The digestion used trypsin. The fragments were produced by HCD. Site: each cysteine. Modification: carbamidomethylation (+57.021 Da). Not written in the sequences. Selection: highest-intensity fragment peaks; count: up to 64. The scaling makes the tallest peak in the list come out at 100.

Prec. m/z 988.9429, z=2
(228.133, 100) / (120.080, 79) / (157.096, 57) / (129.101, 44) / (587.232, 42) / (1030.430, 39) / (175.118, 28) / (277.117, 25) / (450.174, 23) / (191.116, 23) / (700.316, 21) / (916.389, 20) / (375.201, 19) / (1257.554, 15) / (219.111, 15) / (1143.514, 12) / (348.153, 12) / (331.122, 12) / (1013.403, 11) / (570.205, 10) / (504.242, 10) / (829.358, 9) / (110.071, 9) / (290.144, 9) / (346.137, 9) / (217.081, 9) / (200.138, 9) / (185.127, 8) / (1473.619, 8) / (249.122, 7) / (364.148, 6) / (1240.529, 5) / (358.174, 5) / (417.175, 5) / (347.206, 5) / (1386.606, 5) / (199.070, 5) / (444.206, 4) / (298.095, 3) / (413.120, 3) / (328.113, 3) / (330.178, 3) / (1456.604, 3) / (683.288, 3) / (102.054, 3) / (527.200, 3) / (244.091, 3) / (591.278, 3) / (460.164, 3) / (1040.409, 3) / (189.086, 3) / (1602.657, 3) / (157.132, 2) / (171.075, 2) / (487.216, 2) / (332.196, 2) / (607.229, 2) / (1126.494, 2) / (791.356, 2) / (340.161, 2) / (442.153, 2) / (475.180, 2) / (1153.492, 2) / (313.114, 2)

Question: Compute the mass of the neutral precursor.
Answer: M = (m/z − 1.00728) × 2 = 1975.871 Da.

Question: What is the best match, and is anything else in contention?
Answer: [Carbamyl]-LAFESENINSEIHCDR
Confidence: near certain

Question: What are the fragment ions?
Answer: y1 175.118; y2 290.144; y3 450.174; y4 587.232; y5 700.316; y6 829.358; y7 916.389; y8 1030.430; y9 1143.514; y10 1257.554; y11 1386.606; y12 1473.619; b1 157.096; b2 228.133; b3 375.201; b4 504.242; b5 591.278; y4-NH3 570.205; y5-NH3 683.288; y8-NH3 1013.403; y9-NH3 1126.494; y10-NH3 1240.529; y12-NH3 1456.604; a1 129.101; a2 200.138; a3 347.206; int. ES-CO 189.086; int. AF-CO 191.116; int. ES-H2O 199.070; int. ES 217.081; int. AF 219.111; int. EN 244.091; int. FE-CO 249.122; int. FE 277.117; int. HC 298.095; int. SEN-H2O 313.114; int. SEN 331.122; int. FES-H2O 346.137; int. AFE 348.153; int. FES 364.148; int. HCD 413.120; int. SENI 444.206; int. ESEN 460.164; imm. E 102.054; imm. H 110.071; imm. F 120.080